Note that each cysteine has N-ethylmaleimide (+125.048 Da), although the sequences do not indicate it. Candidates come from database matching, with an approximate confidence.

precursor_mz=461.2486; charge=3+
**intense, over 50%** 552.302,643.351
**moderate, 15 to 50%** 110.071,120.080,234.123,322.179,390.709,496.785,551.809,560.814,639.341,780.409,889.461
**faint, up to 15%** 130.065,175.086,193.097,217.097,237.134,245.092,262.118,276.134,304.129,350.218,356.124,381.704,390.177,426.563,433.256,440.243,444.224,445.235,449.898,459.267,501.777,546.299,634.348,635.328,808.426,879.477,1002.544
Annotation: y4 459.267; y5 +S 546.299; y6 +P 643.351; y6(2+) 322.179; y7 +H 780.409; y7(2+) 390.709; y8 +V 879.477; y8(2+) 440.243; y9(2+) +L 496.785; y10(2+) +Q 560.814; y11(2+) +F 634.348; b2 +NF 262.118; b3 +Q 390.177; y7-18(2+) 381.704; y10-18(2+) 551.809; y10-17(2+) 552.302; b2-17 245.092; a2 234.123; internal VH 237.134; internal FQ 276.134; internal LVH 350.218; immonium H 110.071; immonium F 120.080
Peptide call: NFQLVHPSANVR
Estimated confidence: 99%
Lower-ranked matches: -
PTMs: none; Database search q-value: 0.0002; Precursor neutral mass: 1380.724 Da

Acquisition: Species in the dataset: Yarrowia lipolytica and Rhodotorula toruloides. The sample: strain: IFO0880; material: cells; method: label-free data-dependent acquisition, Orbitrap Fusion Lumos. Digestion was done with trypsin. Fragmentation technique: HCD.